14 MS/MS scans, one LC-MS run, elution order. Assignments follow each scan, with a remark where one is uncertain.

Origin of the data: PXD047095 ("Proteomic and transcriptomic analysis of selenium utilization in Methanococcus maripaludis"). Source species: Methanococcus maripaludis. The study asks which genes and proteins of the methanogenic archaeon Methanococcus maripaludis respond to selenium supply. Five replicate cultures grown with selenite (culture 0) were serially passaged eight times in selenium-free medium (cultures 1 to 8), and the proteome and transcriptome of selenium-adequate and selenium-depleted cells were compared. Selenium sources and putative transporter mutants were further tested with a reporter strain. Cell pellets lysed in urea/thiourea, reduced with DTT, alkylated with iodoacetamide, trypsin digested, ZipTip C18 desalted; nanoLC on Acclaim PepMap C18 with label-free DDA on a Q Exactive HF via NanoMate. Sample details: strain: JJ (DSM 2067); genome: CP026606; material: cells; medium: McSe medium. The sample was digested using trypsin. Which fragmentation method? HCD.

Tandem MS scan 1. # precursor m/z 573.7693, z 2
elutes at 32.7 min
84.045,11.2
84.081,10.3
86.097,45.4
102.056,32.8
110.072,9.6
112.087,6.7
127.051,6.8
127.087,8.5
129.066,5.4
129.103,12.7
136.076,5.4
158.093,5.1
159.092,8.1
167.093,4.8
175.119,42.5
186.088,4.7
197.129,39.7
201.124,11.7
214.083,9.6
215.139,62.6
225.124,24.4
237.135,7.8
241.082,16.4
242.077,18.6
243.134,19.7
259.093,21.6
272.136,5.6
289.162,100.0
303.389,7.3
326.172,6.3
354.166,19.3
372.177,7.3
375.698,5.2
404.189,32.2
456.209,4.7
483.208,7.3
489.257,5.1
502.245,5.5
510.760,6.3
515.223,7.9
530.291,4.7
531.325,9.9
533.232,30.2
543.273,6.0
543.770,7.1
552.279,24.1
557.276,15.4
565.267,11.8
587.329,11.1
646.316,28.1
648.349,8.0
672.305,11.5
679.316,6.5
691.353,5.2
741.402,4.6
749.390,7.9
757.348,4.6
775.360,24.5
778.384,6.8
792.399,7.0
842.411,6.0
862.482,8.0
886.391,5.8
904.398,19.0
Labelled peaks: y1 175.119; y2 289.162; y3 404.189; y4 533.232; y5 646.316; y6 775.360; y7 904.398; b2 243.134; b3 372.177; y1-NH3 158.093; y2-NH3 272.136; y4-H2O 515.223; y6-H2O 757.348; y7-H2O 886.391; b2-H2O 225.124; b3-H2O 354.166; b4-H2O 483.208; a1 102.056; a2 215.139; int. EE-H2O 241.082; int. EE 259.093; Imm-E-H2O 84.045; Imm-L/I 86.097; Imm-R-NH3 112.087
Top candidate: ELEELEN[+0.9840]NR (confident)
Elemental formula: C46H75N13O21 | Share of listed intensity explained: 61% | Neutral mass: 1145.524 Da

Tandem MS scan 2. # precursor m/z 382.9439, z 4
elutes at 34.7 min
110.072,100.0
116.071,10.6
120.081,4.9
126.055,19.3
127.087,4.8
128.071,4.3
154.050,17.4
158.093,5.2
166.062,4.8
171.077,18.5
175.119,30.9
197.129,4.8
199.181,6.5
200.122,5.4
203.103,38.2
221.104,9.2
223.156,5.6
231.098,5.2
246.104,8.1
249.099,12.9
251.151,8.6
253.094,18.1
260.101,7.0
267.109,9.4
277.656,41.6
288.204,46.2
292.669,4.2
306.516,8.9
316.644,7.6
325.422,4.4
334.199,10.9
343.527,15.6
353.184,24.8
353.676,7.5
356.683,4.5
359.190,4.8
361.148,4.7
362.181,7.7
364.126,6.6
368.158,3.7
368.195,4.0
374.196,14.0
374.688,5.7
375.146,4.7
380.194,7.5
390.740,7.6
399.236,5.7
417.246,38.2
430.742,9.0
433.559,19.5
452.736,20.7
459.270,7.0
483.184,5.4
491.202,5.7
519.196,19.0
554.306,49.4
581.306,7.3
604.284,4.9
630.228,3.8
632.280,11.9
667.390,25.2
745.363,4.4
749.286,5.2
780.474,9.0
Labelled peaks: y1 175.119; y2 288.204; y3 417.246; y4 554.306; y4(2+) 277.656; y5 667.390; y5(2+) 334.199; y6 780.474; y6(2+) 390.740; y7(2+) 459.270; y7(3+) 306.516; y9(2+) 581.306; y10(3+) 433.559; y10(4+) 325.422; b2 231.098; b3 368.158; b4 483.184; b6 749.286; b6(2+) 375.146; y1-NH3 158.093; y3-H2O 399.236; y3-H2O(2+) 200.122; a2 203.103; int. HL-CO 223.156; int. EH-H2O 249.099; int. HL 251.151; int. HD 253.094; int. EH 267.109; int. EHL-H2O 362.181; int. EHL 380.194; int. HDEH 519.196; Imm-H 110.072
Top candidate: SE[+14.0157]HDEHLIHEIR (fairly confident)
Elemental formula: C65H101N21O22 | Share of listed intensity explained: 67% | Neutral mass: 1527.746 Da

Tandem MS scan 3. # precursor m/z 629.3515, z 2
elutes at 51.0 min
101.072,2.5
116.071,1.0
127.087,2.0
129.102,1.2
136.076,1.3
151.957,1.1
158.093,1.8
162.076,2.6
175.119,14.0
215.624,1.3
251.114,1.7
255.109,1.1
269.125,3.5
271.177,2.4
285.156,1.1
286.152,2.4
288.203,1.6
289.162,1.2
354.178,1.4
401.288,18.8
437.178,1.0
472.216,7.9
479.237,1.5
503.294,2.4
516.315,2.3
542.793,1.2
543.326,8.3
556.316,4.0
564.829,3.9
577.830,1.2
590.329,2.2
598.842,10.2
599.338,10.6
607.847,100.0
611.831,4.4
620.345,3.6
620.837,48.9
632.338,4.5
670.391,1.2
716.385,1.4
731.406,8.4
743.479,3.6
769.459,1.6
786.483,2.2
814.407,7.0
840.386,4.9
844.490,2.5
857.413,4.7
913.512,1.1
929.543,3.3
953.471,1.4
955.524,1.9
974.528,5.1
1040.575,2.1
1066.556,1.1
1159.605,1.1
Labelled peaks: y1 175.119; y2 288.203; y3 401.288; y4 516.315; y6 786.483; y9(2+) 564.829; b2 286.152; b4 472.216; b7 857.413; y1-NH3 158.093; y2-NH3 271.177; y5-NH3 670.391; y6-NH3 769.459; y8-NH3 955.524; y9-NH3(2+) 556.316; b2-NH3 269.125; b7-NH3 840.386; b8-NH3 953.471; b9-NH3 1066.556; precursor-H2O(2+) 620.345; precursor-NH3(2+) 620.837
Top candidate: ERADVK[+43.0058]DILR (fairly confident)
Elemental formula: C52H92N18O18 | Share of listed intensity explained: 40% | Taxon: Methanococcus maripaludis | Neutral mass: 1256.688 Da

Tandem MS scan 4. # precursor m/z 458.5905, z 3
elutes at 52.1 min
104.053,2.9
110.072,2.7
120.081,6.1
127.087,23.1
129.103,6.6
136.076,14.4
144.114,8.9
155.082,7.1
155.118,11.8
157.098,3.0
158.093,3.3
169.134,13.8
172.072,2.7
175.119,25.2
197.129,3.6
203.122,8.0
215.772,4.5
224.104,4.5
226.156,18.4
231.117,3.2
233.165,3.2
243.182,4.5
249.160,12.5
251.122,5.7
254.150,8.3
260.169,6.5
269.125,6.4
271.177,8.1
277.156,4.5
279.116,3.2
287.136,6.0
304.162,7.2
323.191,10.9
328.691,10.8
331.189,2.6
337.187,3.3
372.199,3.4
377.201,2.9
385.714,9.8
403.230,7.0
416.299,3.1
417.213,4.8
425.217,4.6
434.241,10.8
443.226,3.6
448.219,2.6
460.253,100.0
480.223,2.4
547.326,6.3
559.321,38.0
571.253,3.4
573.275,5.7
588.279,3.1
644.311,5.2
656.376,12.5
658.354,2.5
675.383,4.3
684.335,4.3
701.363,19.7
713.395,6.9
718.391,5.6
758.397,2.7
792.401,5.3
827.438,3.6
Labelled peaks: y1 175.119; y2 304.162; y3 403.230; y4 460.253; y5 559.321; y6 656.376; y6(2+) 328.691; y7 713.395; y8 827.438; b2 271.177; b3 434.241; b4 547.326; b5(2+) 331.189; b6 718.391; y1-NH3 158.093; y2-NH3 287.136; y4-NH3 443.226; b2-NH3 254.150; b2-H2O(2+) 127.087; b3-NH3 417.213; b6-NH3 701.363; a1 144.114; a2 243.182; int. VG-CO 129.103; int. GP 155.082; int. VG 157.098; int. PV-CO 169.134; int. NG 172.072; int. PV 197.129; int. YI-CO 249.160; int. NGP 269.125; int. YI 277.156; int. YING 448.219; Imm-Y 136.076
Top candidate: [+43.0058]-KVYINGPVGVER (tentative); else K[+43.0058]VYINGPVGVER (doubtful)
Positional isomers that this scan does not fully resolve.
Taxon: Methanococcus maripaludis | Neutral mass: 1372.750 Da

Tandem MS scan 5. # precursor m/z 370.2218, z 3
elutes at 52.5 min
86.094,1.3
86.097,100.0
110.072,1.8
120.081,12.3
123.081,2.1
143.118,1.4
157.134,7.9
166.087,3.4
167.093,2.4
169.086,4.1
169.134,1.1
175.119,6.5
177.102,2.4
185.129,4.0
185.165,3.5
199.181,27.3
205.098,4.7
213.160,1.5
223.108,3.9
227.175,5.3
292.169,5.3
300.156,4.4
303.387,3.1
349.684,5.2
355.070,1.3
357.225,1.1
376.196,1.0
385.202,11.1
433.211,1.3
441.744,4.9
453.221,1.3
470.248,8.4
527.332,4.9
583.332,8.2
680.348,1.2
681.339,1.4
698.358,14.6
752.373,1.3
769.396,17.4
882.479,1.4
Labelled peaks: y1 175.119; y3 470.248; y4 583.332; y4(2+) 292.169; y5 698.358; y5(2+) 349.684; y6 769.396; y6(2+) 385.202; y7 882.479; y7(2+) 441.744; b2 227.175; y3-NH3 453.221; y5-H2O 680.348; y5-NH3 681.339; y6-NH3 752.373; y6-H2O(2+) 376.196; a2 199.181; int. IA-CO 157.134; int. IA 185.129; int. IAD 300.156; Imm-L/I 86.097; Imm-H 110.072
Top candidate: IIIADLTH[+57.0215]R (leaning)
Neutral mass: 1107.644 Da

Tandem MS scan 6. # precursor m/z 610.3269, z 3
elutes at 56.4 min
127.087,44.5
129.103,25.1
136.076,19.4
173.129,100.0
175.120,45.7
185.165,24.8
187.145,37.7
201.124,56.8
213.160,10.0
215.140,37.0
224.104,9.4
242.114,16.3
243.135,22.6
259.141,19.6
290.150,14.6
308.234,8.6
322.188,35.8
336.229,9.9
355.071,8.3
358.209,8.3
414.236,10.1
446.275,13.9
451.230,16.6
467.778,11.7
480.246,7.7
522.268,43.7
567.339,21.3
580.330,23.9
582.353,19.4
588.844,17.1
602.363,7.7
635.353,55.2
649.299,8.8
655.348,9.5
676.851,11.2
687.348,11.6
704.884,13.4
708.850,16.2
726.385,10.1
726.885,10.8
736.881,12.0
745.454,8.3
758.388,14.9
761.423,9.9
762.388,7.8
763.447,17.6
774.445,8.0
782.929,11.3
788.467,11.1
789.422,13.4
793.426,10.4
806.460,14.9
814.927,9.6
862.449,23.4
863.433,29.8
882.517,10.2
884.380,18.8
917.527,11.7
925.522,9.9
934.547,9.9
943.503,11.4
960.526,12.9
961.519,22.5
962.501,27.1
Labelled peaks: y1 175.120; y4 602.363; y6 788.467; y7 925.522; y12(2+) 708.850; y13(2+) 758.388; y14(2+) 814.927; b2 201.124; y12-CH4SO(2+) 676.851; y13-CH4SO(2+) 726.385; y14-CH4SO(2+) 782.929; a2 173.129; y13-CH4SO(2+) M+1 726.885
Top candidate: TVIVGM[+15.9949]DTAHSVLE[+57.0215]KR (doubtful); else TVIVGM[+15.9949]DTAHSVLEK[+57.0215]R (doubtful)
Positional isomers that this scan does not fully resolve.
Neutral mass: 1827.959 Da

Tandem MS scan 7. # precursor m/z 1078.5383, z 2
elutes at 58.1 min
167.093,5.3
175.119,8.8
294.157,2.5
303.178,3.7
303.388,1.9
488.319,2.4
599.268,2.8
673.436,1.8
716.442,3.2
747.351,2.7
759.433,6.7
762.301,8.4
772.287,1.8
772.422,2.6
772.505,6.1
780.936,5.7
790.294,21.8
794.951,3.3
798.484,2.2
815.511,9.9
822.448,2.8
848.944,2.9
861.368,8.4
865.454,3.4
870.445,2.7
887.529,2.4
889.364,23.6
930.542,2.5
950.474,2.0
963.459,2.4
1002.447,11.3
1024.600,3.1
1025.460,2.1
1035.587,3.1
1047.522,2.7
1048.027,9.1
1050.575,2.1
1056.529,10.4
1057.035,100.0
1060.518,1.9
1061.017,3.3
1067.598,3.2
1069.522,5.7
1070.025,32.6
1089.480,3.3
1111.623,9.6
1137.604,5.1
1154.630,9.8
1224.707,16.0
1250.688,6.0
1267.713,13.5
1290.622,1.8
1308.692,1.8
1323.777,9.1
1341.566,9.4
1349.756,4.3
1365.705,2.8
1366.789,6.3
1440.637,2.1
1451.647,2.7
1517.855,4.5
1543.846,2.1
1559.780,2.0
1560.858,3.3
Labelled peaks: nothing assigned
Top candidate: no confident match
Neutral mass: 2155.062 Da

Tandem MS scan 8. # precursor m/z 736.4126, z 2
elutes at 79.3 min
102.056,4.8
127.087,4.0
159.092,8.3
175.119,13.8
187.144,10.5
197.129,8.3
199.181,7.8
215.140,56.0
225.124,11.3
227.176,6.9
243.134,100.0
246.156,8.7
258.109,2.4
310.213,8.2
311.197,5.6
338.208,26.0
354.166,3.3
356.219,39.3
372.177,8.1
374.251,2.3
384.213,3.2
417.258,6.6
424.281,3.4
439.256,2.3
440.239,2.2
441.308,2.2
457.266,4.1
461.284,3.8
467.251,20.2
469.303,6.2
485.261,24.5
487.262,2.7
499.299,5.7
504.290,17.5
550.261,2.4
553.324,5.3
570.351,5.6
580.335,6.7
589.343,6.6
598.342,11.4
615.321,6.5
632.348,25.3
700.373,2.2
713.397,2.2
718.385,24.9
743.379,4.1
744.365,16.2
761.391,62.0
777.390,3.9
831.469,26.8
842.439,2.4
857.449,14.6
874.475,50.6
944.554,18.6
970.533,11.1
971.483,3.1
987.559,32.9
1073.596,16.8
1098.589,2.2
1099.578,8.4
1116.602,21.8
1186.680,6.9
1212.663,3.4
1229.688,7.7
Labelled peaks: y1 175.119; y2 246.156; y3 417.258; y4 504.290; y5 632.348; y6 761.391; y7 874.475; y8 987.559; y9 1116.602; y10 1229.688; b2 243.134; b3 356.219; b4 485.261; b5 598.342; y4-NH3 487.262; y5-NH3 615.321; y6-H2O 743.379; y6-NH3 744.365; y7-NH3 857.449; y8-NH3 970.533; y9-H2O 1098.589; y9-NH3 1099.578; y10-NH3 1212.663; b2-H2O 225.124; b3-H2O 338.208; b4-H2O 467.251; b5-H2O 580.335; a1 102.056; a2 215.140; a4 457.266; a5 570.351; int. LL-CO 199.181; int. LL 227.176; int. EQ 258.109; int. LLEL 469.303
Top candidate: ELLELIEQSK[+43.0058]AR (fairly confident)
Elemental formula: C63H110N18O22 | Share of listed intensity explained: 76% | Neutral mass: 1470.811 Da

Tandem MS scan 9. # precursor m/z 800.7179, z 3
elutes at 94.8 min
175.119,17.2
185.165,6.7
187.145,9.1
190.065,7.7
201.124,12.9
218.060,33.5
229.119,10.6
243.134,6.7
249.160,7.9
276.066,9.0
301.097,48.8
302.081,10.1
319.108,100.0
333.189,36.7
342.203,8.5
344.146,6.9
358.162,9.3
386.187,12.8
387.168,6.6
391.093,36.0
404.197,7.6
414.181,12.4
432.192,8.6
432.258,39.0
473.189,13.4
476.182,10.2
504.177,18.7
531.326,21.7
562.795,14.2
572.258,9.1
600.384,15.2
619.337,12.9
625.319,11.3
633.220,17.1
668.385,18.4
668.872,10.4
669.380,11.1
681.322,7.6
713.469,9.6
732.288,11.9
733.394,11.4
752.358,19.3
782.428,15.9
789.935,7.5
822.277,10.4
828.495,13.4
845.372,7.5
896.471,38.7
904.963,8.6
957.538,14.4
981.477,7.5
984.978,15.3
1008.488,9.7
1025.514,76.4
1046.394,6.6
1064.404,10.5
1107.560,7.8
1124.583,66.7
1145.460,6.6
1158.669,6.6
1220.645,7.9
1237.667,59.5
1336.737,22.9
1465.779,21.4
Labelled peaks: y1 175.119; y3 333.189; y4 432.258; y5 531.326; y6 668.385; y7 782.428; y8 896.471; y9 1025.514; y10 1124.583; y10(2+) 562.795; y11 1237.667; y11(2+) 619.337; y12 1336.737; y12(2+) 668.872; y13 1465.779; y13(2+) 733.394; y14(2+) 789.935; y16(2+) 904.963; y17(2+) 984.978; b2 218.060; b3 319.108; b4 432.192; b7 822.277; b9 1064.404; y9-NH3 1008.488; y10-NH3 1107.560; y11-NH3 1220.645; b3-H2O 301.097; b4-H2O 414.181; b9-H2O 1046.394; b10-H2O 1145.460; a2 190.065; a4 404.197; int. DI-CO 201.124; int. DI 229.119; int. IE 243.134; int. C[+57.0215]D 276.066; int. IEV 342.203; int. DDI 344.146; int. DIE 358.162; int. C[+57.0215]DD 391.093; int. DDIE 473.189; int. LC[+57.0215]DD 504.177; y12(2+) M+1 669.380
Top candidate: C[+57.0215]GTLC[+57.0215]DDIEVLVENNHVVGTR (confident)
Elemental formula: C98H162N30O36S2 | Share of listed intensity explained: 81% | Taxon: Methanococcus maripaludis | Neutral mass: 2399.132 Da | Specificity: one end was not made by the enzyme

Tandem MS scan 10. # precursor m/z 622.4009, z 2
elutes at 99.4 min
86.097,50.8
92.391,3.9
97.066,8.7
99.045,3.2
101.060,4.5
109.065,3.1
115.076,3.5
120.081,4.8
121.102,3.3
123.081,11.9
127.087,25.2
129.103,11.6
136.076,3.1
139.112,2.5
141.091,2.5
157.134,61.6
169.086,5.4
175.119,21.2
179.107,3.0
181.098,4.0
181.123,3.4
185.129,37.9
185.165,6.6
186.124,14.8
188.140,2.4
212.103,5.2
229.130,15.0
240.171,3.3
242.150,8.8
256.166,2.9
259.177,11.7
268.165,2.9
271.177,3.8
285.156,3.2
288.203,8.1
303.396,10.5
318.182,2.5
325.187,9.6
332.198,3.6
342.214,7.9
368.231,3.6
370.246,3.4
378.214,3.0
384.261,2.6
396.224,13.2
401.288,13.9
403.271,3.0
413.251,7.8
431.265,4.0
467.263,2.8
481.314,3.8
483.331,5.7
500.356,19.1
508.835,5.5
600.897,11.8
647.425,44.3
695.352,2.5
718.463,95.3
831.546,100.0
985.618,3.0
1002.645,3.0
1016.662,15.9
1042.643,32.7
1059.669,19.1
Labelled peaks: y1 175.119; y2 288.203; y3 401.288; y4 500.356; y5 647.425; y6 718.463; y7 831.546; y8 1002.645; y9 1059.669; b2 185.129; b3 242.150; b4 413.251; y2-NH3 271.177; y3-NH3 384.261; y4-NH3 483.331; y8-NH3 985.618; y9-NH3 1042.643; b4-NH3 396.224; a2 157.134; int. GK[+43.0058] 229.130; int. AFV 318.182; int. LAF 332.198; int. LGK[+43.0058] 342.214; int. LAFV 431.265; Imm-L/I 86.097; Imm-F 120.081
Top candidate: ALGK[+43.0058]LAFVILR (fairly confident)
Elemental formula: C59H102N16O13 | Share of listed intensity explained: 72% | Taxon: Methanococcus maripaludis | Neutral mass: 1242.787 Da

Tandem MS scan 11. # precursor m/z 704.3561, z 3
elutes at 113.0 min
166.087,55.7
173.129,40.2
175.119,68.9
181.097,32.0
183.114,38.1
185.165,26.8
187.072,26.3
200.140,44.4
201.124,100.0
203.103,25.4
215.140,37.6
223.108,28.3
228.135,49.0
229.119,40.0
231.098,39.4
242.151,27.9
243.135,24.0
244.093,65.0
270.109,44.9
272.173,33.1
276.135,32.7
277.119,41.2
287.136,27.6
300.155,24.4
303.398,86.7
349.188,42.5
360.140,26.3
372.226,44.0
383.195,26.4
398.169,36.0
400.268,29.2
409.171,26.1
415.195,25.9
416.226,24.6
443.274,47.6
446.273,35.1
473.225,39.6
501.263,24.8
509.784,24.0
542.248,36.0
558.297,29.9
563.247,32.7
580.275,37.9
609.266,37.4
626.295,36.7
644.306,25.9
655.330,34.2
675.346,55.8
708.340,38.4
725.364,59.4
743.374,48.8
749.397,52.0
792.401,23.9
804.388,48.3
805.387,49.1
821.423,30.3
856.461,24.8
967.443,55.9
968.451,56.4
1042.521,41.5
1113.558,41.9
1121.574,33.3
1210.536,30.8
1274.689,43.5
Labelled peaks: y1 175.119; y4 446.273; y6 675.346; y7 804.388; y8 967.443; y10 1210.536; b2 231.098; b3 360.140; b4 473.225; b6-H2O 655.330; a2 203.103; y7 M+1 805.387; y8 M+1 968.451
Top candidate: TEELISIINEYENDLASR as its M+2 isotope (confident)
Elemental formula: C90H145N23O35 | Share of listed intensity explained: 22% | Taxon: Methanococcus maripaludis | Neutral mass: 2110.046 Da (M+2 peak)

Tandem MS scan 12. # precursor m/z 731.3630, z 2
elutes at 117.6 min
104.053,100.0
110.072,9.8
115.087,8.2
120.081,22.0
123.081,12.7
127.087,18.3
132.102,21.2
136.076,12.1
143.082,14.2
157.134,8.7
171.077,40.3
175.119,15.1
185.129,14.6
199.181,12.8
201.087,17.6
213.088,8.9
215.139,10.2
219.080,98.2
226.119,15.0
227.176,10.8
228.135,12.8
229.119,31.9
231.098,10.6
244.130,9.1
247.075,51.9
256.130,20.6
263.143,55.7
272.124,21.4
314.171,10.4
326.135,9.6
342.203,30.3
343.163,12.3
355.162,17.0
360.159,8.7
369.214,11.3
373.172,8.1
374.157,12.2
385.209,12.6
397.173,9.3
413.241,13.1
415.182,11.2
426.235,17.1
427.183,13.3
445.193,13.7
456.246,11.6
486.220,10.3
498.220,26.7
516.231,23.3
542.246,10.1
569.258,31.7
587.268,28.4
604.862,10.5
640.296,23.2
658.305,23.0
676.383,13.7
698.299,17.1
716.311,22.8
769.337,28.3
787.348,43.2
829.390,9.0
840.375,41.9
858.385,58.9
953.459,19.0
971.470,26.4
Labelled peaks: y1 132.102; y2 263.143; b2 143.082; b3 244.130; b4 373.172; b5 516.231; b6 587.268; b7 658.305; b8 787.348; b9 858.385; b10 971.470; y3-H2O 360.159; b3-H2O 226.119; b4-H2O 355.162; b5-H2O 498.220; b6-H2O 569.258; b7-H2O 640.296; b8-H2O 769.337; b9-H2O 840.375; b10-H2O 953.459; a2 115.087; int. AL-CO 157.134; int. AL 185.129; int. LI-CO 199.181; int. AE 201.087; int. TE-H2O 213.088; int. DM-CO 219.080; int. LI 227.176; int. ID 229.119; int. TE 231.098; int. DM 247.075; int. AAE 272.124; int. EAL 314.171; int. LID 342.203; int. AAEA 343.163; int. TEE[+14.0157] 374.157; int. AEAL 385.209; int. ALID 413.241; int. EE[+14.0157]AA 415.182; int. ATEE[+14.0157] 445.193; Imm-M 104.053
Top candidate: AATEE[+14.0157]AAEALIDML (fairly confident)
Elemental formula: C62H104N14O24S | Share of listed intensity explained: 75% | Neutral mass: 1460.711 Da

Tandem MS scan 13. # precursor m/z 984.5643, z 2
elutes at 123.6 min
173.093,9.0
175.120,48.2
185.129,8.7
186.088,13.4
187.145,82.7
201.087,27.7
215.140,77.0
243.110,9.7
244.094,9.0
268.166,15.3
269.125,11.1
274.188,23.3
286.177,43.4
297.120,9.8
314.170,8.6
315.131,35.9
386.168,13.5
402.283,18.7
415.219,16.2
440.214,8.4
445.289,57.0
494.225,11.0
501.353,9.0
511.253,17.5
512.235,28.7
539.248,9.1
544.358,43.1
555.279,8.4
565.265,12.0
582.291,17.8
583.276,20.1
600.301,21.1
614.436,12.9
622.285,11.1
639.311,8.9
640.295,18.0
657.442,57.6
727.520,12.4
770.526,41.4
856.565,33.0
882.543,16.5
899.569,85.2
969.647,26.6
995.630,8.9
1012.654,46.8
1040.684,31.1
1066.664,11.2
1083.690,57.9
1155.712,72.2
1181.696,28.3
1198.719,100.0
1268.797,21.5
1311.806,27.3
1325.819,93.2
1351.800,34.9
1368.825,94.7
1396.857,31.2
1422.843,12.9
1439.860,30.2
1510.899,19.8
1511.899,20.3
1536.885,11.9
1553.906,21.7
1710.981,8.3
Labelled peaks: y1 175.120; y2 274.188; y3 445.289; y4 544.358; y5 657.442; y6 770.526; y7 899.569; y8 1012.654; y9 1083.690; y10 1198.719; y11 1311.806; y12 1368.825; y13 1439.860; y14 1553.906; b2 215.140; b3 286.177; b4 415.219; b6 600.301; y7-NH3 882.543; y8-NH3 995.630; y9-NH3 1066.664; y10-NH3 1181.696; y12-NH3 1351.800; y13-NH3 1422.843; y14-NH3 1536.885; b3-H2O 268.166; b5-H2O 511.253; b5-NH3 512.235; b6-H2O 582.291; b6-NH3 583.276; b7-H2O 639.311; b7-NH3 640.295; a2 187.145; int. AE-CO 173.093; int. LA 185.129; int. NA 186.088; int. AE 201.087; int. NAG 243.110; int. EN 244.094; int. AEN-H2O 297.120; int. LAE 314.170; int. AEN 315.131; int. AENA 386.168
Top candidate: TLAENAGLDAIEILVK[+43.0058]VR (fairly confident)
Elemental formula: C86H150N24O28 | Share of listed intensity explained: 74% | Neutral mass: 1967.114 Da

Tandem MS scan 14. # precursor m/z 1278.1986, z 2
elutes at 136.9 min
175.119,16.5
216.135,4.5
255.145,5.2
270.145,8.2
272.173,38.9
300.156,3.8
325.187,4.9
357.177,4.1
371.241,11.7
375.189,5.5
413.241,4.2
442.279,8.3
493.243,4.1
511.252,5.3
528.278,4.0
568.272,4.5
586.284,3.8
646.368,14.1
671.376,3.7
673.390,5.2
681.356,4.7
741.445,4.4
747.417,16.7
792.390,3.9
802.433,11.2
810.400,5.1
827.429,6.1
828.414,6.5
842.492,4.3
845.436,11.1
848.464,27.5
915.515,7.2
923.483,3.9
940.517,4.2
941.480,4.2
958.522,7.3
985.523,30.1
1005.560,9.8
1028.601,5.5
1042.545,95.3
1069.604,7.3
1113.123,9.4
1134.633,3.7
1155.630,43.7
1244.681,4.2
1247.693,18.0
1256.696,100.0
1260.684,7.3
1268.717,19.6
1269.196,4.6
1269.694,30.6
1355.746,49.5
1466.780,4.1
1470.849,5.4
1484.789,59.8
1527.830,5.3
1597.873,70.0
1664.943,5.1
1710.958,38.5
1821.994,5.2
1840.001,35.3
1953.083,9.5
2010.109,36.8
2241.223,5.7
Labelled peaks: y1 175.119; y2 272.173; y3 371.241; y4 442.279; y6 646.368; y7 747.417; y8 848.464; y9 985.523; y10 1042.545; y11 1155.630; y12 1268.717; y13 1355.746; y14 1484.789; y15 1597.873; y16 1710.958; y17 1840.001; y18 1953.083; y19 2010.109; y19(2+) 1005.560; y21(2+) 1134.633; b4 375.189; b8 845.436; b9 958.522; y2-NH3 255.145; y14-H2O 1466.780; y17-H2O 1821.994; b3-H2O 270.145; b4-H2O 357.177; b5-H2O 528.278; b6-NH3 586.284; b8-H2O 827.429; b8-NH3 828.414; b9-H2O 940.517; precursor-H2O(2+) 1269.196; precursor-NH3(2+) 1269.694; int. GLE 300.156; int. GLEI 413.241
Top candidate: TSVSK[+43.0058]GLEIIESLIGHTTGFAVPR (fairly confident)
Elemental formula: C113H187N31O36 | Share of listed intensity explained: 75% | Taxon: Methanococcus maripaludis | Neutral mass: 2554.383 Da